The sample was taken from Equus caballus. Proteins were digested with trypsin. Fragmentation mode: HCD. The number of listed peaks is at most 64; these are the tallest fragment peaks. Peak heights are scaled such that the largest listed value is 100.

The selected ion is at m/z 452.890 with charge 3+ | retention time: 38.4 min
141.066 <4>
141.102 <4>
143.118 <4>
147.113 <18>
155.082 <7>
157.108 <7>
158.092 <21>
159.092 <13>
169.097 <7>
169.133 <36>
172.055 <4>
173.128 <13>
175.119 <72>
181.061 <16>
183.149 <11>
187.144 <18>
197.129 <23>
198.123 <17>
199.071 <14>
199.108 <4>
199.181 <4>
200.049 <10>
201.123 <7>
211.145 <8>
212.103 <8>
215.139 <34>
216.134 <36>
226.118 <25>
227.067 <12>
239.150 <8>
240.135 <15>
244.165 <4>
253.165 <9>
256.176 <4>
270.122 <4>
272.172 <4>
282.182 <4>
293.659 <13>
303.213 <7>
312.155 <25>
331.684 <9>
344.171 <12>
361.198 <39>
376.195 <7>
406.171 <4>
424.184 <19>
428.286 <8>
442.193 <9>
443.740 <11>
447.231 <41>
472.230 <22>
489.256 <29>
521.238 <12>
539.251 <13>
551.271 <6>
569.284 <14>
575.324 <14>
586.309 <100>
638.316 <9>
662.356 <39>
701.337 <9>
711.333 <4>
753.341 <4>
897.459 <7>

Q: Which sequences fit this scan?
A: EDSKPVDPQWR (99%)

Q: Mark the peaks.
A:
- y(4), 586.31
- y(1), 175.12
- y(2), 361.20
- int(SK), 216.13
- int(PV-28), 169.13
- y(3), 489.26
- int(PVD), 312.16
- int(PQ), 226.12
- int(PV), 197.13
- y(3)-17, 472.23
- y(1)-17, 158.09
- int(PQ-28), 198.12
- y(4)-17, 569.28
- y(4)^2, 293.66
- b(5)-18, 539.25
- immonium W, 159.09
- b(2)-18, 227.07
- y(2)-17, 344.17
- b(6)-18, 638.32
- b(4)-18, 442.19
- y(5), 701.34
- y(7), 897.46
- y(1)-18, 157.11
- b(7)-18, 753.34

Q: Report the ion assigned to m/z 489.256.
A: m/z 489.256 represents y(3), namely the last 3 residues (QWR), charge 1+.

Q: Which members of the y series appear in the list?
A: y1, y2, y3, y4, y5 and y7.